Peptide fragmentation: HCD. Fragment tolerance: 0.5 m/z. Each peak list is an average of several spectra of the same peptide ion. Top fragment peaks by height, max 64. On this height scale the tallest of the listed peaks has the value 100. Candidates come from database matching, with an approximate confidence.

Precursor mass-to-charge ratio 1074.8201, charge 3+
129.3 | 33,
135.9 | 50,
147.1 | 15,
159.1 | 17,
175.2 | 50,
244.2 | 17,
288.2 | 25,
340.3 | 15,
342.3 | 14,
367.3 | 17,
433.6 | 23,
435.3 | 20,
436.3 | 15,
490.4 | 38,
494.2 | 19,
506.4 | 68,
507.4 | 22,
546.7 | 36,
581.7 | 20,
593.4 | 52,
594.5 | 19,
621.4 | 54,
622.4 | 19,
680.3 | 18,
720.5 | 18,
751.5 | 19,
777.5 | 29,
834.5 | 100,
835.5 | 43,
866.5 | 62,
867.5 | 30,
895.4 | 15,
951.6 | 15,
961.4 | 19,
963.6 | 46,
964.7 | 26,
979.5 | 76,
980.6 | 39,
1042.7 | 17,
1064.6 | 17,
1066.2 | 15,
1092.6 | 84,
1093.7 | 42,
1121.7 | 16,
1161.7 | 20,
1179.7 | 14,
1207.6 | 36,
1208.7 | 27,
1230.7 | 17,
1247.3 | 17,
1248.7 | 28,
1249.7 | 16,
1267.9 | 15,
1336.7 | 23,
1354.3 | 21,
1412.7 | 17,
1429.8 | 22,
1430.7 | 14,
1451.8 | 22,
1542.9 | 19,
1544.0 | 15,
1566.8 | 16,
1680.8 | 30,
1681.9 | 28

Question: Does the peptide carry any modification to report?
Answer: None to report.

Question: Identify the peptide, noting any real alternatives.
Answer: HGNGQVSADLLSSYINDDEDEEGGVDAFLR (firm, 99%)

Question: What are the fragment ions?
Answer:
175.2,y1
288.2,y2
435.3,y3
490.4,b10 2+
494.2,b5
506.4,y4
507.4,y4 iso1
546.7,b11 2+ or y10 2+
593.4,b6
594.5,b6 iso1
621.4,y5
622.4,y5 iso1
680.3,b7
720.5,y6
751.5,b8
777.5,y7
834.5,y8
835.5,y8 iso1
866.5,b9
867.5,b9 iso1
951.6,a10
963.6,y9
964.7,y9 iso1
979.5,b10
980.6,b10 iso1
1064.6,a11
1066.2,y19 2+ or b20 2+
1092.6,y10 or b11
1121.7,b21-H2O 2+
1161.7,b12-H2O
1179.7,b12
1207.6,y11
1208.7,y11 iso1
1248.7,b13-H2O
1336.7,y12
1412.7,b14-NH3
1451.8,y13
1566.8,y14
1680.8,y15
1681.9,y15 iso1

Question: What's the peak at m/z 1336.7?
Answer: Ion y12 is the peak at m/z 1336.7: the last 12 residues (EDEEGGVDAFLR), charge 1+.

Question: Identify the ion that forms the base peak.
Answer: m/z 834.5 = y8; the last 8 residues (GGVDAFLR), charge 1+.

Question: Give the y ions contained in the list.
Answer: y1, y2, y3, y4, y5, y6, y7, y8, y9, y11, y12, y13, y14 and y15.